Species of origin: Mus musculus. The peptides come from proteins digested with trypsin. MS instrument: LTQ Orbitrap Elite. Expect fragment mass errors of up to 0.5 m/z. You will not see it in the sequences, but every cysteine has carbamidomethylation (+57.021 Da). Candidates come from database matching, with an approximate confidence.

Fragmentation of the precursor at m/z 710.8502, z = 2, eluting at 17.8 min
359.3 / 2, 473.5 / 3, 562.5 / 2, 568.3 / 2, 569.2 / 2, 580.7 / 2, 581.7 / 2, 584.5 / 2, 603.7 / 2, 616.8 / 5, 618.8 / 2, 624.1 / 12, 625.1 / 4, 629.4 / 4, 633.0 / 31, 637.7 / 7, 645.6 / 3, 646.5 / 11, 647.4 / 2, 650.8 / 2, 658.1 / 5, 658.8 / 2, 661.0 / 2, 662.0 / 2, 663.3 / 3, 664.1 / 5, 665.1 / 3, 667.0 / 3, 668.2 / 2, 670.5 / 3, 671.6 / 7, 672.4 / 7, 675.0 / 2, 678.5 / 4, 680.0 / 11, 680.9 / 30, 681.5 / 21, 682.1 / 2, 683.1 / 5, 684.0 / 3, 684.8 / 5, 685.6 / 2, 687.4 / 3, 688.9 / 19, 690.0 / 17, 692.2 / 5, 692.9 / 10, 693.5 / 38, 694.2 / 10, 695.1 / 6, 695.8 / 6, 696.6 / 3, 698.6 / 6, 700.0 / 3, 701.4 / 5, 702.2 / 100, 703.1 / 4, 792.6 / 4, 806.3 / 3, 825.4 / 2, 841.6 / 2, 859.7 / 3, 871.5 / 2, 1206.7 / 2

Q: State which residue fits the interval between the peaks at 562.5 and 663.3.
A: The gap comes to 100.8. The residue that fits is threonine (T), residue mass 101.0.

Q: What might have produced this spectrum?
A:
1. ERFETERNSPR (prob. 0.99)

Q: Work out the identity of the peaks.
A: p-H2O++ = 702.2; b10++ = 624.1; y10++ = 646.5; y5 = 629.4; b5 = 663.3; b4 = 562.5; y9++ = 568.3

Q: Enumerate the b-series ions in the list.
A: b4, b5 and b10.

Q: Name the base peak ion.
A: At m/z 702.2 the ion is p-H2O++, which denotes the whole peptide after loss of water.

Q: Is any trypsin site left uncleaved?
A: Yes, 2: after R2 and R7.